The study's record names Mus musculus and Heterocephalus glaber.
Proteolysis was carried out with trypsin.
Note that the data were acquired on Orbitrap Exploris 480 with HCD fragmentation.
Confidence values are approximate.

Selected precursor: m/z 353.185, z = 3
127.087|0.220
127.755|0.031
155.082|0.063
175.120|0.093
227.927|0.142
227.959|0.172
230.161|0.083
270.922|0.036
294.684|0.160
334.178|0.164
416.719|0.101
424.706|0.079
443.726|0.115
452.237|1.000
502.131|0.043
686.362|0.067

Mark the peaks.
y1 +R = 175.120 | y3^2+ +KR = 230.161 | y4^2+ +E = 294.684 | y6^2+ +ED = 416.719 | y7^2+ +A = 452.237 | y8^3+ +P = 334.178 | b2 +GP = 155.082 | y5-NH3 = 686.362 | y7-NH3^2+ = 443.726 | a2 = 127.087

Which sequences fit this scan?
GPAEDEKRR
Confidence: 99%